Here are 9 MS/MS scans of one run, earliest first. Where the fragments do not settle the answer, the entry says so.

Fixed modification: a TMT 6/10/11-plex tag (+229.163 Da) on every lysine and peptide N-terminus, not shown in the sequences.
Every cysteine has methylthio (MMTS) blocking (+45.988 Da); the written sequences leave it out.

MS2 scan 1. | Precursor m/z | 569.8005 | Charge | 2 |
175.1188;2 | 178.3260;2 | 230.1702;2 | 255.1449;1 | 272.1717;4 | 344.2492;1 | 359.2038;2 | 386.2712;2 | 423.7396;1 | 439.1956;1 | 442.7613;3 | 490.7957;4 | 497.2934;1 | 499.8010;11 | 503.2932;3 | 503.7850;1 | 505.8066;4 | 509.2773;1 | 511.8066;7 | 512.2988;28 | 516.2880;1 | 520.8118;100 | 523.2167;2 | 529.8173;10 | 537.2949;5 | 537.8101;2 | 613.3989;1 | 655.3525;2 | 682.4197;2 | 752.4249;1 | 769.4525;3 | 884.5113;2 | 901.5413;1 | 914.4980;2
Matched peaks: 520.8118 (precursor-H3PO4 2+), 272.1717 (y(2)), 769.4525 (b(5)-H3PO4), 655.3525 (y(6)-H3PO4), 230.1702 (tag ion), 175.1188 (y(1)), 386.2712 (b(1)), 682.4197 (b(4)-H3PO4), 359.2038 (y(3)), 613.3989 (b(3)), 255.1449 (y(2)-NH3)
Candidate: RLNS(+79.97)SPR
Confidence: fairly confident
Next best: RLNSS(+79.97)PR [doubtful]
The site of the modification is ambiguous.
Calculated monoisotopic mass: 1137.5859 Da | Bonds covered: 5 of 6 | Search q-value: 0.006 | Protein's organism: Mus musculus

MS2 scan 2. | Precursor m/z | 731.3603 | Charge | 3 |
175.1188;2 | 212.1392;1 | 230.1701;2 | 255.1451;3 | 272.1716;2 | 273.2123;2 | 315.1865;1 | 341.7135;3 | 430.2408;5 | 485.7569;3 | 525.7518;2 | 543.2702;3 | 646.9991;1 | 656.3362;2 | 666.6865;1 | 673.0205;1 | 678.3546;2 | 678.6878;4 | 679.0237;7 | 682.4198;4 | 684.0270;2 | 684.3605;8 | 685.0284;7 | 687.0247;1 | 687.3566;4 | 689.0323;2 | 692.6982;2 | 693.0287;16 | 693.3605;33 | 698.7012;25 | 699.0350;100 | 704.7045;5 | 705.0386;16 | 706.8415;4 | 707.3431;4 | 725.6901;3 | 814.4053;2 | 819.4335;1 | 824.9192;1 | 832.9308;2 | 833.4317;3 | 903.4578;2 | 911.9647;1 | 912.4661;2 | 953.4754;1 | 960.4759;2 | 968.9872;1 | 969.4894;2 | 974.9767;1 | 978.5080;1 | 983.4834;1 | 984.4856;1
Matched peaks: 698.7012 (precursor-H3PO4 3+), 430.2408 (y(4)), 707.3431 (y(13) 2+ isotope), 682.4198 (b(5)-H3PO4), 706.8415 (y(13) 2+), 485.7569 (y(9) 2+), 255.1451 (y(2)-NH3), 833.4317 (b(14)-H3PO4 2+ isotope), 725.6901 (precursor-NH3 3+), 543.2702 (y(10) 2+), 341.7135 (b(5)-H3PO4 2+), 814.4053 (y(8)), 656.3362 (y(6)), 912.4661 (b(16)-H3PO4 2+ isotope), 230.1701 (tag ion), 272.1716 (y(2)), 175.1188 (y(1)), 273.2123 (a(1)), 832.9308 (b(14)-H3PO4 2+), 911.9647 (b(16)-H3PO4 2+), 953.4754 (y(9)-NH3)
Candidate: AGRVS(+79.97)PTEDRGTPEASPR
Confidence: confident
Next best: none close
Calculated monoisotopic mass: 2191.0586 Da | Bonds covered: 8 of 17 | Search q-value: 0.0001 | Protein's organism: Mus musculus

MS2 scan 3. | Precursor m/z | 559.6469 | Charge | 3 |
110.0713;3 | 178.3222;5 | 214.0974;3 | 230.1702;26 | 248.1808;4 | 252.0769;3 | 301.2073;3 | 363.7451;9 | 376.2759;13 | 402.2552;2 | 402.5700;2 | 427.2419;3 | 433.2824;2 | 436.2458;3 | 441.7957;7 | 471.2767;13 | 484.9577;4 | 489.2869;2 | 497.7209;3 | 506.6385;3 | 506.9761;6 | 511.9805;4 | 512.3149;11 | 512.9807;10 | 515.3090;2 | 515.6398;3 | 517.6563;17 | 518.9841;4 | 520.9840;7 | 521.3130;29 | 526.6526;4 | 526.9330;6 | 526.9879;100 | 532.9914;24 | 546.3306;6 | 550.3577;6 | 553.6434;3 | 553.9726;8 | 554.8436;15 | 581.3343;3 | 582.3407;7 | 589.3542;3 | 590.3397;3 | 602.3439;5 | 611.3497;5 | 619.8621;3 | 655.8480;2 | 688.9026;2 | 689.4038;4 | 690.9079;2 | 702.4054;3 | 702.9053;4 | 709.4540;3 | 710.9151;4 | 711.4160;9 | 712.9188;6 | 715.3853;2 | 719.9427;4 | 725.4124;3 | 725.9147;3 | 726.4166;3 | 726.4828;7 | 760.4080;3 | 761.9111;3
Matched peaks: 526.9879 (precursor-H3PO4 3+), 230.1702 (tag ion), 554.8436 (y(7) 2+), 376.2759 (y(1)), 471.2767 (b(3)-H3PO4), 363.7451 (y(4) 2+), 553.9726 (precursor-NH3 3+), 726.4828 (y(4)), 441.7957 (y(5) 2+), 546.3306 (y(7)-NH3 2+), 602.3439 (b(9)-H3PO4 2+), 589.3542 (y(8)-H3PO4 2+), 301.2073 (b(1)), 427.2419 (b(6)-H3PO4 2+), 709.4540 (y(4)-NH3), 553.6434 (precursor-H2O 3+), 402.2552 (b(2)), 433.2824 (y(5)-NH3 2+)
Candidate: ATS(+79.97)PERPPRK
Confidence: confident
Next best: none close
Calculated monoisotopic mass: 1675.9177 Da | Bonds covered: 6 of 9 | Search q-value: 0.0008 | Protein's organism: Mus musculus

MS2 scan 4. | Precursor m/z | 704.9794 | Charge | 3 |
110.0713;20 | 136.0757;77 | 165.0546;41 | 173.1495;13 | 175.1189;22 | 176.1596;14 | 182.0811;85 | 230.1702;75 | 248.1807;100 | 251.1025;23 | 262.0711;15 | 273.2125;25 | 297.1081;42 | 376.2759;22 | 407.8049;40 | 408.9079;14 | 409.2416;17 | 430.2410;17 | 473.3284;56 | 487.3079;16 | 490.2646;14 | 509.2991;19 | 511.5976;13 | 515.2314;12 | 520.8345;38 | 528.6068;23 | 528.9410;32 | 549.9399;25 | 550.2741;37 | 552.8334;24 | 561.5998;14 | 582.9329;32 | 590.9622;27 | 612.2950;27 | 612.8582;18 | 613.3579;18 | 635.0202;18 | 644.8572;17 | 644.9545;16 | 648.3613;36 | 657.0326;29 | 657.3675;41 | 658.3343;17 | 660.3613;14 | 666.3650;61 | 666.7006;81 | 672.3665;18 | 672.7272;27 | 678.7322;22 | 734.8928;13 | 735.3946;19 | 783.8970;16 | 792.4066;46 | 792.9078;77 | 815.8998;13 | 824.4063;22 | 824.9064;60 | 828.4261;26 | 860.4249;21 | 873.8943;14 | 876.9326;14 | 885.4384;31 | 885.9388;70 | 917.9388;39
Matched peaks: 182.0811 (y(1)), 136.0757 (immonium Y), 230.1702 (tag ion), 297.1081 (y(2)), 552.8334 (b(5) 2+), 824.4063 (b(10)-H3PO4 2+), 644.8572 (b(7)-H3PO4 2+)
Candidate: RKVM(+15.99)DS(+79.97)DEDDADY
Confidence: fairly confident
Next best: none close
Calculated monoisotopic mass: 2111.9124 Da | Bonds covered: 3 of 12 | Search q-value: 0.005 | Protein's organism: Mus musculus

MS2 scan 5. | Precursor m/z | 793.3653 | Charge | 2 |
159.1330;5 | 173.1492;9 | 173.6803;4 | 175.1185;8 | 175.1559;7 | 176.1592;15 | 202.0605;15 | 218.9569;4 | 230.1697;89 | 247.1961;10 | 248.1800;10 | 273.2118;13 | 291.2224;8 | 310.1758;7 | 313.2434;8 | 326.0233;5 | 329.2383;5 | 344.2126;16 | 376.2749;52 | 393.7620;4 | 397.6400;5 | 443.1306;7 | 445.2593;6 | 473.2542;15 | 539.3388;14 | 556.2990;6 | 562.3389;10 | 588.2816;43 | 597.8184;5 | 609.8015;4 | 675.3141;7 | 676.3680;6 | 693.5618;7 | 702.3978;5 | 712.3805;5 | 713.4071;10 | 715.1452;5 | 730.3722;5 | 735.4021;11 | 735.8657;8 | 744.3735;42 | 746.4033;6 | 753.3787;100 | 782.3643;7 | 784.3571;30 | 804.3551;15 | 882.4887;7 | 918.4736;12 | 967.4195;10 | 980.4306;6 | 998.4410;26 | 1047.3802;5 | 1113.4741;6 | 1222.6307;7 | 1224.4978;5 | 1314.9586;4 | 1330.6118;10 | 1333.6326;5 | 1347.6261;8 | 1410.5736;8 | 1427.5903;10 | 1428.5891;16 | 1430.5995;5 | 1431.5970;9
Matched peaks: 230.1697 (tag ion), 376.2749 (y(1)), 588.2816 (b(3)), 744.3735 (precursor-H3PO4 2+), 784.3571 (precursor-H2O 2+), 998.4410 (y(5)), 344.2126 (b(1)), 804.3551 (b(5)), 473.2542 (b(2)), 539.3388 (y(2)), 782.3643 (y(3)), 675.3141 (b(4)), 1113.4741 (y(6)), 445.2593 (a(2)), 980.4306 (y(5)-H2O), 1224.4978 (y(7)-H2O), 1047.3802 (b(6))
Candidate: NEDSEY(+79.97)YK
Confidence: confident
Next best: none close
Calculated monoisotopic mass: 1584.7115 Da | Bonds covered: 7 of 7 | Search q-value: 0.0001 | Protein's organism: Mus musculus

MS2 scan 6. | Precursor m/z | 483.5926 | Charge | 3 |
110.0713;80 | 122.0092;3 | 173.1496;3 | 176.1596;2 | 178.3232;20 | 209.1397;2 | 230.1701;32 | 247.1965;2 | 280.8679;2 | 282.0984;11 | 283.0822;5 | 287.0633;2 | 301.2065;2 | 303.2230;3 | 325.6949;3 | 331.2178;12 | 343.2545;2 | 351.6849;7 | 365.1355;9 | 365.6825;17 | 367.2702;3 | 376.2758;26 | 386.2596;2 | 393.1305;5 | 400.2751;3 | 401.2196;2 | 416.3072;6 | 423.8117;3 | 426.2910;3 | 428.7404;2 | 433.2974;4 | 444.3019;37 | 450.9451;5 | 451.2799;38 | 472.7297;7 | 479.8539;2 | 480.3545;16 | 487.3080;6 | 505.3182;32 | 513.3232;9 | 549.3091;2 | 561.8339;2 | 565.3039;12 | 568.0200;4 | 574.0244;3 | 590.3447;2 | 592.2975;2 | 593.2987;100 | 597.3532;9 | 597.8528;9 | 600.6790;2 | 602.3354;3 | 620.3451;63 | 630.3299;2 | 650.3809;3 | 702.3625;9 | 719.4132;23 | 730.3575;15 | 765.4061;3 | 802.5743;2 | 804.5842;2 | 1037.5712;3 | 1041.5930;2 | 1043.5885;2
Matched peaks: 593.2987 (b(3)), 110.0713 (immonium H), 620.3451 (y(3)), 444.3019 (b(2)), 505.3182 (y(2)), 230.1701 (tag ion), 376.2758 (y(1)), 719.4132 (y(4)), 365.6825 (b(4) 2+), 730.3575 (b(4)), 331.2178 (b(1)), 565.3039 (a(3)), 702.3625 (a(4)), 472.7297 (b(6) 2+), 416.3072 (a(2)), 487.3080 (y(2)-H2O), 602.3354 (y(3)-H2O), 303.2230 (a(1)), 426.2910 (b(2)-H2O), 428.7404 (y(5) 2+), 287.0633 (internal CH)
Candidate: TICHVDEK
Confidence: confident
Next best: none close
Calculated monoisotopic mass: 1447.7569 Da | Bonds covered: 7 of 7 | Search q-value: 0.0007

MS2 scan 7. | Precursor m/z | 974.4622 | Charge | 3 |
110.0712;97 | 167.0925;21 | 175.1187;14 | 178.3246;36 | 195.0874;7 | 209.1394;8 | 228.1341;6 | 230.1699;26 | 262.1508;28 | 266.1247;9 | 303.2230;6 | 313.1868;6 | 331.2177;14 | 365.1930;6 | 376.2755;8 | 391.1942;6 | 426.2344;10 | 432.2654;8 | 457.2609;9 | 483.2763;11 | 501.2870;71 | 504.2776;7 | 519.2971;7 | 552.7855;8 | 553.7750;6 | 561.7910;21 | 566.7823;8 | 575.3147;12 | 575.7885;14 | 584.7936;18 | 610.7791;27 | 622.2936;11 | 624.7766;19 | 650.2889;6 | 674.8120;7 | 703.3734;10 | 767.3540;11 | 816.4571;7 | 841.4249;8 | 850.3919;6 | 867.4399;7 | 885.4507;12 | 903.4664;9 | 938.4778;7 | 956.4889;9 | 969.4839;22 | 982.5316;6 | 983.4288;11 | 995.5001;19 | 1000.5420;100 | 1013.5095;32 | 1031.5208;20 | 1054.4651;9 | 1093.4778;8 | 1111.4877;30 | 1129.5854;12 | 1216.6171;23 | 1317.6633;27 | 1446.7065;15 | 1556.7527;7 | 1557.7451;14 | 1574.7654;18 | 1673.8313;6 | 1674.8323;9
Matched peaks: 1000.5420 (y(9)), 110.0712 (immonium H), 501.2870 (b(3)-H3PO4), 1013.5095 (b(9)-H3PO4), 1111.4877 (b(9)), 262.1508 (y(2)), 1317.6633 (y(12)), 230.1699 (tag ion), 1216.6171 (y(11)), 167.0925 (internal GH-CO), 624.7766 (b(10) 2+), 1574.7654 (y(14)), 1446.7065 (y(13)), 575.7885 (b(10)-H3PO4 2+), 175.1187 (y(1)), 331.2177 (b(1)), 1557.7451 (y(14)-NH3), 885.4507 (b(7)-H3PO4), 575.3147 (y(5)), 1129.5854 (y(10)), 983.4288 (b(7)), 767.3540 (b(5)), 426.2344 (internal PSLQ), 703.3734 (y(6)), 266.1247 (internal AGH), 956.4889 (b(8)-H3PO4), 1054.4651 (b(8)), 1674.8323 (y(15) isotope), 1093.4778 (b(9)-H2O), 432.2654 (b(2)), 504.2776 (y(4)), 816.4571 (y(7)), 195.0874 (internal GH), 1556.7527 (y(14)-H2O), 982.5316 (y(9)-H2O), 391.1942 (y(3)), 850.3919 (b(6)-H2O), 228.1341 (internal VQ), 303.2230 (a(1)), 313.1868 (internal LQA), 1673.8313 (y(15)), 365.1930 (internal HVQ)
Candidate: TTS(+79.97)PATDAGHVQETSEPSLQALESR
Confidence: confident
Next best: none close
Calculated monoisotopic mass: 2920.3654 Da | Bonds covered: 20 of 24 | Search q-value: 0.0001 | Protein's organism: Mus musculus

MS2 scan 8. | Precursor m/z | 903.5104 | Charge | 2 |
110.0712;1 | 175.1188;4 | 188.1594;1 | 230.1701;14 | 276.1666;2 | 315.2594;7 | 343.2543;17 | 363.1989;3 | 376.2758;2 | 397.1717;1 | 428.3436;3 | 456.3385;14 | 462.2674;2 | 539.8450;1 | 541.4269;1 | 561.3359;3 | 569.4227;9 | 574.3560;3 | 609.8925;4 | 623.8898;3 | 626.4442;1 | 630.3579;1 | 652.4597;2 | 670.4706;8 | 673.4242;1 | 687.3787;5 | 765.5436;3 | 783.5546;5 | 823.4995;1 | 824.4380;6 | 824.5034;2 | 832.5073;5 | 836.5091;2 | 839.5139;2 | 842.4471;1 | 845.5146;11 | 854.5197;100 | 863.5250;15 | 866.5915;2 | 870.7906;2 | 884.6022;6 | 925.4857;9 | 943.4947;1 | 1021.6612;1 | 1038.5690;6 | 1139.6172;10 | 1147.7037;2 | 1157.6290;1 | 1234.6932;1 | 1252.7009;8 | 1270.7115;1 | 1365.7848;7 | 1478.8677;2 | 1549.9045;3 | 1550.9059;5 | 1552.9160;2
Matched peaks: 854.5197 (precursor-H3PO4 2+), 343.2543 (b(1)), 230.1701 (tag ion), 456.3385 (b(2)), 1139.6172 (y(11)-H3PO4), 569.4227 (b(3)), 925.4857 (y(9)-H3PO4), 1252.7009 (y(12)-H3PO4), 670.4706 (b(4)), 1365.7848 (y(13)-H3PO4), 315.2594 (a(1)), 824.4380 (y(8)-H3PO4), 1038.5690 (y(10)-H3PO4), 884.6022 (b(6)), 783.5546 (b(5)), 687.3787 (y(7)-H3PO4), 175.1188 (y(1)), 623.8898 (b(10)-H3PO4 2+), 363.1989 (y(3)), 561.3359 (y(5)), 428.3436 (a(2)), 765.5436 (b(5)-H2O), 574.3560 (b(9)-H3PO4 2+), 462.2674 (y(4)), 652.4597 (b(4)-H2O), 866.5915 (b(6)-H2O), 276.1666 (y(2)), 1147.7037 (b(9)-H3PO4), 630.3579 (y(6)-H3PO4), 1021.6612 (b(7)), 541.4269 (a(3)), 673.4242 (b(11)-H3PO4 2+), 539.8450 (b(8) 2+), 110.0712 (immonium H)
Candidate: LILTLTHGS(+79.97)VVSTR
Confidence: confident
Next best: none close
Calculated monoisotopic mass: 1805.0015 Da | Bonds covered: 13 of 13 | Protein's organism: Mus musculus

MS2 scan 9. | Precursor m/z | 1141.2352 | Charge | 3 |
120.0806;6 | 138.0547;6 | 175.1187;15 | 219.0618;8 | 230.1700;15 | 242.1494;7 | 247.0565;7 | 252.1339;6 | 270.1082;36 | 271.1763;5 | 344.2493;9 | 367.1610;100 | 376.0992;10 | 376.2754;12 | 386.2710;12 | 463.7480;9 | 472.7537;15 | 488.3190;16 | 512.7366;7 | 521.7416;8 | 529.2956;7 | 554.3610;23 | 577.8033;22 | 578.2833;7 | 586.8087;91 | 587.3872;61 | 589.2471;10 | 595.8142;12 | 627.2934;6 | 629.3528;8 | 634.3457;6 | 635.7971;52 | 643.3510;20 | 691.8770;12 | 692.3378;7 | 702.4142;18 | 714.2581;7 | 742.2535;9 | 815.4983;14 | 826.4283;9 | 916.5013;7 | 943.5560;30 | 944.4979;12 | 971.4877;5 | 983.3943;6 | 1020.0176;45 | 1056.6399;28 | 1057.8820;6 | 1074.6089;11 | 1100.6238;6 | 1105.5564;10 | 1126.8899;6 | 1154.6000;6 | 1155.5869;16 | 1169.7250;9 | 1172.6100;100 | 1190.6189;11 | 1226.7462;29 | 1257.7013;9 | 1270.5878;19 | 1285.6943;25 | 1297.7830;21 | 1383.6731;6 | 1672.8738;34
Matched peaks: 1172.6100 (b(9)-H3PO4), 367.1610 (internal PPGD), 586.8087 (b(9)-H3PO4 2+), 587.3872 (y(5)), 635.7971 (b(9) 2+), 1020.0176 (y(19) 2+), 270.1082 (internal PGD), 1672.8738 (y(15)), 943.5560 (y(8)), 1226.7462 (y(11)), 1056.6399 (y(9)), 1285.6943 (b(10)-H3PO4), 554.3610 (b(3)-H3PO4), 1297.7830 (y(12)), 643.3510 (b(10)-H3PO4 2+), 1270.5878 (b(9)), 702.4142 (y(6)), 488.3190 (y(4)), 175.1187 (y(1)), 230.1700 (tag ion), 472.7537 (b(7)-H3PO4 2+), 815.4983 (y(7)), 386.2710 (b(1)), 944.4979 (b(7)-H3PO4), 691.8770 (b(11)-H3PO4 2+), 1190.6189 (y(22) 2+), 376.0992 (internal PCE), 1169.7250 (y(10)), 826.4283 (b(14)-H3PO4 2+), 521.7416 (b(7) 2+), 219.0618 (internal PC-CO), 692.3378 (b(10) 2+), 247.0565 (internal PC), 242.1494 (internal LQ), 529.2956 (b(8)-H3PO4 2+), 578.2833 (b(8) 2+), 512.7366 (b(7)-H2O 2+), 1383.6731 (b(10)), 252.1339 (internal PPG), 971.4877 (y(18) 2+), 271.1763 (y(2)-NH3)
Candidate: RVS(+79.97)SSSELDLPPGDPCEAGLLQLDVSLLR
Confidence: doubtful
Next best: RVSSSS(+79.97)ELDLPPGDPCEAGLLQLDVSLLR [doubtful]; RVSSS(+79.97)SELDLPPGDPCEAGLLQLDVSLLR [doubtful]; RVSS(+79.97)SSELDLPPGDPCEAGLLQLDVSLLR [doubtful]
The site of the modification is ambiguous.
Protein's organism: Mus musculus

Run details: The sample was taken from Mus musculus. Sample conditions: strain: C57BL/6J; material: quadriceps muscle; extract: TiO2 phosphopeptide enrichment (acetyl-lysine flow-through); sex: male; mixed groups: young, aged, aged + Corylin, pooled reference. Enzyme used for proteolysis: trypsin. Spectrometer: Orbitrap Fusion Lumos.